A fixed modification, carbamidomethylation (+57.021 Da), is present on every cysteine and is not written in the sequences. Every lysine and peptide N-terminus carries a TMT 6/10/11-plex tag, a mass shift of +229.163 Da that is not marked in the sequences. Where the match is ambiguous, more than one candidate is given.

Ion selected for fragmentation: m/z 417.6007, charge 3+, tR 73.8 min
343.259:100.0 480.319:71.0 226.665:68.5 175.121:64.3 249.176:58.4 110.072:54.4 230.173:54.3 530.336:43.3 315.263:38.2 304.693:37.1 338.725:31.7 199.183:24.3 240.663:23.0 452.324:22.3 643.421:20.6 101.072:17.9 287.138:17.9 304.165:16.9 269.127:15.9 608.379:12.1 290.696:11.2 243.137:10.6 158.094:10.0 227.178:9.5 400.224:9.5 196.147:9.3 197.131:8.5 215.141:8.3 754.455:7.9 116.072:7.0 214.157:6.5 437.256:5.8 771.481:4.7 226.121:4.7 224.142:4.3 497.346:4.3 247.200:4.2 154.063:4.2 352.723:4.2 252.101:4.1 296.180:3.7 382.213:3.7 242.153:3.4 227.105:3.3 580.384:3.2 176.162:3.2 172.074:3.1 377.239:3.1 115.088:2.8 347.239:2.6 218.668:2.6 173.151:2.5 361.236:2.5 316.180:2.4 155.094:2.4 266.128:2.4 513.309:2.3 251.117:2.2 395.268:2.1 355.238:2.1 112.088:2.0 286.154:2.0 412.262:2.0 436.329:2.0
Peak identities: y1 +R (175.12), y2 +E (304.17), y4 +II (530.34), y5 +L (643.42), y6 +Q (771.48), b1 +L (343.26), b2 +H (480.32), b2 2+ (240.66), b3 +Q (608.38), b3 2+ (304.69), b4 2+ +L (361.24), y1-NH3 (158.09), y2-H2O (286.15), y2-NH3 (287.14), y3-NH3 (400.22), y4-NH3 (513.31), y6-NH3 (754.46), y6-H2O 2+ (377.24), b3-NH3 2+ (296.18), b4-NH3 2+ (352.72), a1 (315.26), a2 (452.32), a3 (580.38), int. LI-CO (199.18), int. QL-CO (214.16), int. IE-CO (215.14), int. LI (227.18), int. QL (242.15), int. IE (243.14), int. HQ (266.13), int. QLI (355.24), imm. Q (101.07), imm. H (110.07), imm. R-NH3 (112.09), tag ion (230.17)
Rank 1: LHQLIIER
Match confidence: 99%
PTMs: only the fixed ones; Formula: C54[13C]4H100N15[15N]O14; Error: +7.4 ppm; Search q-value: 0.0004; Source protein: Protein serine/threonine phosphatase (Dhaf_3847, B8FS75); Residues: 218-225; Taxon: Desulfitobacterium hafniense; Observed mass: 1249.780 Da; Residues the ladder does not order: none

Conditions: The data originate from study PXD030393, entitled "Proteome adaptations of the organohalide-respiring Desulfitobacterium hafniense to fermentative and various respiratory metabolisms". Sample from Desulfitobacterium hafniense DCB-2. Conditions of this sample: strain: DCB-2; material: cells; extract: OFF-Gel peptide fraction; fraction: 09. The protease here was trypsin. Instrument: Orbitrap Fusion Lumos (fragmentation by HCD).